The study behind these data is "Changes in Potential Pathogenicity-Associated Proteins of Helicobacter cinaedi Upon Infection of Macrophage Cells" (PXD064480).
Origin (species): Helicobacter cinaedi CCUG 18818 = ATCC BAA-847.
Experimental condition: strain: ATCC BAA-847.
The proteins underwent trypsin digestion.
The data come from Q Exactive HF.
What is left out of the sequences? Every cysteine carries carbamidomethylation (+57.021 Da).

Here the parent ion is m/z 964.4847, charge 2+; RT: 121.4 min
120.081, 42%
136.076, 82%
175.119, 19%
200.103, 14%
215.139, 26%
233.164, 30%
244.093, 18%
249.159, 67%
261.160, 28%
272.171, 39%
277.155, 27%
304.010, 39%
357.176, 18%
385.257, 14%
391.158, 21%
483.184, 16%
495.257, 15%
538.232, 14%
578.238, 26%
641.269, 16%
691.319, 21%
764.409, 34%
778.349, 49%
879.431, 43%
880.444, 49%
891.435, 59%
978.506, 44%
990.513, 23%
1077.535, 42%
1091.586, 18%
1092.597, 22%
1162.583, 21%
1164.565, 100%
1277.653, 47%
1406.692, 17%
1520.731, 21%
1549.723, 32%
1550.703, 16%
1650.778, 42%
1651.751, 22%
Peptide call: IFFNELSSVLSLCENR
Reliability: very strong
Modified residues: only the fixed ones | Elemental formula: C85H134N22O27S | Calculated monoisotopic mass: 1926.9509 Da | Matched intensity: 48% | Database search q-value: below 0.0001 | Precursor neutral mass: 1926.955 Da
Assigned peaks: 175.12: y1 | 578.24: y4 | 691.32: y5 | 778.35: y6 | 891.44: y7 | 1077.54: y9 | 1164.57: y10 | 1277.65: y11 | 1406.69: y12 | 1520.73: y13 | 261.16: b2 | 1650.78: y14-17 | 233.16: a2 | 244.09: int(NE) | 357.18: int(NEL) | 391.16: int(FNE) | 538.23: int(FFNE) | 120.08: immonium F